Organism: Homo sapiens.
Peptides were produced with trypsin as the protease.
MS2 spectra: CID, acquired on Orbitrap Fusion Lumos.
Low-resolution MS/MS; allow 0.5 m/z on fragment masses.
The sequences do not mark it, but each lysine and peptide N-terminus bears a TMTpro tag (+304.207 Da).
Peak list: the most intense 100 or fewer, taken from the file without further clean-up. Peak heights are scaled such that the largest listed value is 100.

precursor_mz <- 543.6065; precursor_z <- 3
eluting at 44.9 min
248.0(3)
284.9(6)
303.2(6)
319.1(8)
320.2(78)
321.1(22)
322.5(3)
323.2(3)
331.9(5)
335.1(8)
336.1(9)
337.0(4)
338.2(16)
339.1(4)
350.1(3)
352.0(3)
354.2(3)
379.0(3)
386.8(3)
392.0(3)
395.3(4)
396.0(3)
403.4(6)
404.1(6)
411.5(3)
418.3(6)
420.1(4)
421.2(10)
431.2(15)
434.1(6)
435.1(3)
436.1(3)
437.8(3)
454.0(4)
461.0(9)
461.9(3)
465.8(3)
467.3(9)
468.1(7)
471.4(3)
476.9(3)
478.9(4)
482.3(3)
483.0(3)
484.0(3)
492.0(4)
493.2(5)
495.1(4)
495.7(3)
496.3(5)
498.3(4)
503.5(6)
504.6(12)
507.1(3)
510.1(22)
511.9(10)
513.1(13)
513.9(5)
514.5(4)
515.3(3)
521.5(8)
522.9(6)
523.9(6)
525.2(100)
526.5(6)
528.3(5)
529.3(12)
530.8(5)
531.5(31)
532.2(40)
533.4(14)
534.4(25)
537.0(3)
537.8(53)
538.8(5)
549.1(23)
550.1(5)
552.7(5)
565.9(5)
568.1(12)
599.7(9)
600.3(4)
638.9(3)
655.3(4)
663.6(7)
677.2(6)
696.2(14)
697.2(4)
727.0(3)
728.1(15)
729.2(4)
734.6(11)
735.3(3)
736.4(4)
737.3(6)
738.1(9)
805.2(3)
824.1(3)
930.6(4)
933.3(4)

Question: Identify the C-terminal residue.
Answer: R = arginine.

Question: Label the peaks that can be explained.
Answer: y3 = 431.2 | b1 = 434.1 | b5^2 = 467.3 | b6^2 = 531.5 | precursor-H2O^3 = 537.8 | b2 = 549.1 | y4 = 568.1 | b7^2 = 599.7 | b3 = 677.2 | y5 = 696.2 | y5 13C = 697.2 | b9^2 = 728.1 | b4 = 805.2 | b5 = 933.3

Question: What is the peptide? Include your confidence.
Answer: EDQQQQHQQR - 99%